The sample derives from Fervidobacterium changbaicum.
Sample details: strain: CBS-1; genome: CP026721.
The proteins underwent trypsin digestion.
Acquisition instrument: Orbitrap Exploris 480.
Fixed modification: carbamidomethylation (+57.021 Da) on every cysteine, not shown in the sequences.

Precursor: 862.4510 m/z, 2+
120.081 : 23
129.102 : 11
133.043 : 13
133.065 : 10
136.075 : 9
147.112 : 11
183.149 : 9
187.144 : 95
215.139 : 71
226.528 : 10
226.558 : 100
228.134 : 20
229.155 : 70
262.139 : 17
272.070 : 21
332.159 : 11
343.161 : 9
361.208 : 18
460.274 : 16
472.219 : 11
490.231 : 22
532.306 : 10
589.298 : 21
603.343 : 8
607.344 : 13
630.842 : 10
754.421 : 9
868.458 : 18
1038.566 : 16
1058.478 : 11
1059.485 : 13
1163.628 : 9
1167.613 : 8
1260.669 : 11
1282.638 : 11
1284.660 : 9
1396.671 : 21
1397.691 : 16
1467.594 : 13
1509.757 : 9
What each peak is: {"147.112": "y1 +K", "262.139": "y2 +D", "361.208": "y3 +V", "460.274": "y4 +V", "607.344": "y5 +F", "754.421": "y6 +F", "868.458": "y7 +N", "1038.566": "y9 +GI", "1167.613": "y10 +E", "1282.638": "y11 +D", "1396.671": "y12 +N", "1509.757": "y13 +I", "215.139": "b2 +TI", "129.102": "y1-H2O", "187.144": "a2", "228.134": "internal IN", "343.161": "internal IND", "120.081": "F immonium"}
Candidate peptides: {"TIINDEGINFFVVDK": "firm"}
Modifications: none
Precursor mass error: +2.7 ppm
Intensity explained: 49%
From protein: DUF4895 domain-containing protein (CBS1_06815, A0AAE5XB88)
Measured neutral mass: 1722.887 Da